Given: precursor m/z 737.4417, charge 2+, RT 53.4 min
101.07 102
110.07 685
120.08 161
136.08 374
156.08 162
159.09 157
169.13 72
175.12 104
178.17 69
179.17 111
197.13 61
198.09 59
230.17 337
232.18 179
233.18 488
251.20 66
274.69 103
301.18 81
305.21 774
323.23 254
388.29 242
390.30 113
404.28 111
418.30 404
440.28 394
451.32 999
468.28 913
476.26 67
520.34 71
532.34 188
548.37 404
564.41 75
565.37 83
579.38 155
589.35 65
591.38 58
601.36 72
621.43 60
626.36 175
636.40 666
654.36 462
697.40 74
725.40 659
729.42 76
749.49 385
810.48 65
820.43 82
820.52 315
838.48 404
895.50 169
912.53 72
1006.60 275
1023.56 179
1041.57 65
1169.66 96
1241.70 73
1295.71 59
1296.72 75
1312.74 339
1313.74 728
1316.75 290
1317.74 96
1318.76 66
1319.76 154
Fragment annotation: 451.32 [y1 +K[TMTpro]], 579.38 [y2 +Q], 636.40 [y3 +G], 749.49 [y4 +L], 820.52 [y5 +A], 1006.60 [y6 +W], 468.28 [b1 +[TMTpro]-Y], 654.36 [b2 +W], 725.40 [b3 +A], 838.48 [b4 +L], 895.50 [b5 +G], 1023.56 [b6 +Q], 440.28 [a1], 626.36 [a2], 697.40 [a3], 810.48 [a4], 101.07 [immonium Q], 136.08 [immonium Y], 159.09 [immonium W], 305.21 [cleaved tag]
Possible sequences:
- [TMTpro]-YWALGQK[TMTpro], probability 0.99
PTMs: a TMTpro tag on the N-terminus and a TMTpro tag on K7 | Formula: C58[13C]14H110N12[15N]4O16 | Monoisotopic mass: 1472.8637 Da | Mass error: +3.5 ppm | Backbone bonds with an ion: 6 of 6 | From protein: Microtubule-associated protein 1A (MAP1A, P78559) | Species: Homo sapiens | Precursor neutral mass: 1472.869 Da | Order not shown by the fragments: none

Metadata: Sample organism: Homo sapiens. Cells heated 3 min at 8 temperatures (41–63 °C), freeze-thaw lysis, soluble fraction digested with Lys-C/trypsin, TMTpro 16-plex labeled (two cell lines per set), HiRIEF fractionation (pI 3-10), nanoLC C18 on Q Exactive HF, DDA top5 HCD. The sample: material: cells; health: childhood B cell precursor acute lymphoblastic leukemia; extract: soluble protein after heat treatment; fraction: 55. Peptides were produced with trypsin as the protease. Which instrument and fragmentation? Q Exactive HF and HCD.